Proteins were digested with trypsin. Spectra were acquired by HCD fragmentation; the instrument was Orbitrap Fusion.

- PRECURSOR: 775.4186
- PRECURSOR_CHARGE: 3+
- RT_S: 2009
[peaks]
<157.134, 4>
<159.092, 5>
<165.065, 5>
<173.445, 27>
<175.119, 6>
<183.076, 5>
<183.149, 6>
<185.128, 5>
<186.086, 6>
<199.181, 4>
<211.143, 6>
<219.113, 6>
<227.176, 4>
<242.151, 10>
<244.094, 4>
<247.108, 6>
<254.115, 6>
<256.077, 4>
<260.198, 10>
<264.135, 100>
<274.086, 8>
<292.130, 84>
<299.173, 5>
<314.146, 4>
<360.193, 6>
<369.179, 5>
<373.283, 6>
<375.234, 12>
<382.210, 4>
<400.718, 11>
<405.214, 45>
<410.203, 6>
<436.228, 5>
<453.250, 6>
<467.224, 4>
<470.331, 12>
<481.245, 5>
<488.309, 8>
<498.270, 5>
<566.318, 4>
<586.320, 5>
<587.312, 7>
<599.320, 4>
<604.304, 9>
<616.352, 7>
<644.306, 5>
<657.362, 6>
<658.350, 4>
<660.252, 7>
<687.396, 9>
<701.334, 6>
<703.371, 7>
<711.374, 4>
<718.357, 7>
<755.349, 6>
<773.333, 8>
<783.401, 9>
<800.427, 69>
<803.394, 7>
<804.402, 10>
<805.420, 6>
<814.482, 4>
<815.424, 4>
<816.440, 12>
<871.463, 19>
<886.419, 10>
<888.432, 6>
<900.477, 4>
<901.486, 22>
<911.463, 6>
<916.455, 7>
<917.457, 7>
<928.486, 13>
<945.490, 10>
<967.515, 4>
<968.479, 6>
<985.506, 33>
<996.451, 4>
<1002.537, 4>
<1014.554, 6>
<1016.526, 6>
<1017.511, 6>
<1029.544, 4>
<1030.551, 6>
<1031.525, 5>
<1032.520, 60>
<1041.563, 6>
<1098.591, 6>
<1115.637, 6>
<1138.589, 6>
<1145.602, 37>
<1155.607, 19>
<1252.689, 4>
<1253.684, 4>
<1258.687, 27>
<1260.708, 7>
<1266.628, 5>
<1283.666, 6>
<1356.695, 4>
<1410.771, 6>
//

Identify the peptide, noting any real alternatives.
LAGANAYGPIIQGLNAPVNDLSR - near certain, 99%

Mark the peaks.
292.130 → internal-AYG
800.427 → y7
985.506 → y9
871.463 → y8
1155.607 → y11
928.486 → b10
375.234 → y3
400.718 → y7(2+)
242.151 → b3
604.304 → y5
783.401 → y7-NH3
703.371 → y6
718.357 → b8
175.119 → y1
968.479 → y9-NH3
701.334 → b8-NH3
911.463 → b10-NH3
1041.563 → b11
1138.589 → y11-NH3
1283.666 → y12
1098.591 → y10
410.203 → b5-NH3
1266.628 → y12-NH3
644.306 → b7-NH3
498.270 → b6
481.245 → b6-NH3
299.173 → internal-IQG
185.128 → b2
436.228 → y8(2+)
382.210 → internal-NAPV
157.134 → a2
314.146 → internal-AGAN

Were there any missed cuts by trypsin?
No site was missed.

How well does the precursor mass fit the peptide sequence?
The error is +2.4 ppm relative to the theoretical m/z of 775.4168.